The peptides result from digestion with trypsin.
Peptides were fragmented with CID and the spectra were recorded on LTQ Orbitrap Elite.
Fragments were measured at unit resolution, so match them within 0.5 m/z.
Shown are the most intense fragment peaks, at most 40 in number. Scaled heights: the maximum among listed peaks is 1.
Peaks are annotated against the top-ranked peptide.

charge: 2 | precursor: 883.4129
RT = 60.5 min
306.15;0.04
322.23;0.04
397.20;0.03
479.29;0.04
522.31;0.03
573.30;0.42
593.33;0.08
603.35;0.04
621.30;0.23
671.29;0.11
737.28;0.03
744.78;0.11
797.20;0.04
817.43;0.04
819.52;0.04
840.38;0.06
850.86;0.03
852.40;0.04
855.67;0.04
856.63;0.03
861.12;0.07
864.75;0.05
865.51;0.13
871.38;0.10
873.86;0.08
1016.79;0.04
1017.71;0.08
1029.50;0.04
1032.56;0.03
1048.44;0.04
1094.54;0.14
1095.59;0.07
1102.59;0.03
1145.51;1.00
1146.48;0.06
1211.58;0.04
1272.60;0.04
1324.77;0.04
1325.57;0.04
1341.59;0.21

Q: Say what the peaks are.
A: 306.15 is y2 | 737.28 is y6 | 852.40 is y7 | 1048.44 is y9 | 1145.51 is y10 | 573.30 is y10++ | 1341.59 is y12 | 671.29 is y12++ | 744.78 is y13++ | 522.31 is b5 | 621.30 is b6 | 1029.50 is b10 | 603.35 is b6-H2O | 397.20 is a4 | 593.33 is a6 | 1146.48 is y10 isotope

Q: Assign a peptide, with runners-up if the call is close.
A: GGYFPVPPVDSTQDMR
Estimated probability: 99%